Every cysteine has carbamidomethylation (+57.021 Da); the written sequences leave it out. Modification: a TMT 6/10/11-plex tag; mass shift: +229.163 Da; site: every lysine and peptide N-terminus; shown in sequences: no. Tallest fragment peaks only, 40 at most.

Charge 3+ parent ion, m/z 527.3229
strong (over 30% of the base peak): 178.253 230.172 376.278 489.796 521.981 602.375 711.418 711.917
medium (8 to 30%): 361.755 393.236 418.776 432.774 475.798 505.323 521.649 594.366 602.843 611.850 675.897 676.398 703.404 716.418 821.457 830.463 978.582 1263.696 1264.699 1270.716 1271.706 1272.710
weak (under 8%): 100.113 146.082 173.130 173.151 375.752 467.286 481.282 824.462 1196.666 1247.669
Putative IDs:
1. YKNNPEK (confident)
Molecular formula: C63[13C]12H121N14[15N]3O19
Monoisotopic mass: 1578.9338 Da
Precursor error: +8.2 ppm
Intensity explained: 42%
Backbone bonds with an ion: 6 of 6
From protein: 60 kDa inner membrane insertion protein (Dhaf_4959, B8G0L5)
Organism: Desulfitobacterium hafniense
Neutral mass: 1578.947 Da
Residues the ladder does not order: none
Fragment matches: {"tag ion": 230.172, "b2++": 375.752, "y1+": 376.278, "b1+": 393.236, "b3++": 432.774, "b4-NH3++": 481.282, "b4++": 489.796, "y2+": 505.323, "precursor-NH3+++": 521.649, "y6++": 594.366, "y3+": 602.375, "b6++": 602.843, "y4+": 716.418, "y5+": 830.463, "b4+": 978.582}

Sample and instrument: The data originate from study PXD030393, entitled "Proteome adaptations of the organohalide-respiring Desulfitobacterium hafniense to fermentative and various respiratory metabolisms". The sample was obtained from Desulfitobacterium hafniense DCB-2. Recorded for this sample: strain: DCB-2; material: cells; extract: OFF-Gel peptide fraction; fraction: 11. Proteolytic enzyme: trypsin. Data were collected with HCD fragmentation on Orbitrap Fusion Lumos.